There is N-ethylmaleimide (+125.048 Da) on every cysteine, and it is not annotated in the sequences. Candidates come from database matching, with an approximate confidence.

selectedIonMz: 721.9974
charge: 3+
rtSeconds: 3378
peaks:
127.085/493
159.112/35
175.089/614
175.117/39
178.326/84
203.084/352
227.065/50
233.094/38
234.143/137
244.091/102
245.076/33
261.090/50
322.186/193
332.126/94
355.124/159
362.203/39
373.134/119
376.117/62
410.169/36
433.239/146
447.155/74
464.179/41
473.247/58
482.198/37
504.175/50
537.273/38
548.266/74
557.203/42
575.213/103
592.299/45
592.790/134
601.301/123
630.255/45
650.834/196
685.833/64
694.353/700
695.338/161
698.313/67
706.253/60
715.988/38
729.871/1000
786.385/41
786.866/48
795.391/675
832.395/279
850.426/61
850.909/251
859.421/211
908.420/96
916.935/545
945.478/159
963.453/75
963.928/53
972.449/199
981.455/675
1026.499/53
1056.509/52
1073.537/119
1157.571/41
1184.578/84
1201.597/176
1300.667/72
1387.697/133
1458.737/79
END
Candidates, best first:
#1 AMEDQMASVQQLHFDAQSK | confident, 99%
Mods: none
Chemical formula: C90H142N26O32S2
Calculated mass: 2162.9725 Da
Intensity explained: 86%
Backbone bonds with an ion: 16 of 18
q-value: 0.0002
Annotated peaks: 729.871 = y(13)^2+, 694.353 = y(12)^2+, 795.391 = y(14)^2+, 981.455 = y(17)^2+, 175.089 = a(2), 916.935 = y(16)^2+, 203.084 = b(2), 832.395 = y(7), 850.909 = y(15)-NH3^2+, 859.421 = y(15)^2+, 972.449 = y(17)-H2O^2+, 650.834 = y(11)^2+, 1201.597 = y(10), 695.338 = y(6), 355.124 = EDQ-H2O internal, 945.478 = y(8), 433.239 = y(4), 234.143 = y(2), 592.790 = y(10)-NH3^2+, 1387.697 = y(12), 601.301 = y(10)^2+, 1073.537 = y(9), 373.134 = EDQ internal, 575.213 = b(5), 244.091 = DQ internal, 908.420 = y(16)-NH3^2+, 332.126 = b(3), 1184.578 = y(10)-NH3, 1458.737 = y(13), 447.155 = b(4), 548.266 = y(5), 1300.667 = y(11), 685.833 = y(12)-NH3^2+, 376.117 = MED internal, 706.253 = b(6), 473.247 = y(8)^2+, 1056.509 = y(9)-NH3, 261.090 = ME internal, 227.065 = ED-H2O internal, 504.175 = MEDQ internal, 592.299 = y(10)-H2O^2+, 557.203 = b(5)-H2O, 786.385 = y(14)-H2O^2+, 362.203 = y(3), 715.988 = prec-H2O^3+, 233.094 = ME-CO internal, 537.273 = y(9)^2+, 245.076 = ED internal

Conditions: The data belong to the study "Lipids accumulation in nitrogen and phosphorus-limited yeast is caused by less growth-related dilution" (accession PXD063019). The study covers Yarrowia lipolytica and Rhodotorula toruloides. The sample was digested using trypsin. The data were collected using HCD fragmentation.